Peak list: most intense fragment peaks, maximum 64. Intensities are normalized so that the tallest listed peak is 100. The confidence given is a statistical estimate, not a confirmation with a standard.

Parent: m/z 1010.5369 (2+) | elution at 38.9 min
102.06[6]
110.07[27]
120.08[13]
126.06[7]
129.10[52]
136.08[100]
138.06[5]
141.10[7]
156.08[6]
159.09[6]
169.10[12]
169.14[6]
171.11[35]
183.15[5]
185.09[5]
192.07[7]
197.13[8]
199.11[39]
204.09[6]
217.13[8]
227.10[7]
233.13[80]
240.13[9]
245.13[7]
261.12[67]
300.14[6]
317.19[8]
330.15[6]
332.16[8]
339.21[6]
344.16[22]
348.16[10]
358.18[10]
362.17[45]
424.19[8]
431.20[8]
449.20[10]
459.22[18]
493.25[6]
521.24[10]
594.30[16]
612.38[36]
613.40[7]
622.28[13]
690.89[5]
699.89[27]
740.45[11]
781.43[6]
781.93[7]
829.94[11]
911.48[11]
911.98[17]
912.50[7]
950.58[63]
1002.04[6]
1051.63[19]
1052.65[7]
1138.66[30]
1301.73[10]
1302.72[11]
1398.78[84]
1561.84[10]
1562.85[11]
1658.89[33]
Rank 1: TPYPYPYSTPIQPVVRAA
Estimated probability: 90%
Mods: none; Precursor error: +6.3 ppm; Backbone bonds with an ion: 11 of 17; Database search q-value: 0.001; Protein: Endocuticle structural glycoprotein SgAbd-9-like (LOC103507705, A0A3Q0IPQ4); Position in protein: 171-188; Observed mass: 2019.059 Da
Assignments: 136.08 imm(Y), 169.14 PV-CO internal, 171.11 a2, 197.13 PV internal, 199.11 b2, 233.13 PY-CO internal, 261.12 PY internal, 317.19 y3, 344.16 b3-H2O, 348.16 PYS internal, 358.18 PYP internal, 362.17 b3, 424.19 YPY internal, 449.20 PYST internal, 459.22 b4, 521.24 PYPY internal, 594.30 a5, 612.38 y6, 622.28 b5, 690.89 y13-H2O++, 699.89 y13++, 740.45 y7, 781.43 y14++, 781.93 y14++ iso1, 829.94 y15++, 911.48 y16++, 911.98 y16++ iso1, 950.58 y9, 1051.63 y10, 1138.66 y11, 1301.73 y12, 1302.72 y12 iso1, 1398.78 y13, 1561.84 y14, 1562.85 y14 iso1, 1658.89 y15

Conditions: The sample was prepared from Diaphorina citri. The peptides were not produced by a protease digestion step. Source instrument: Orbitrap Fusion Lumos.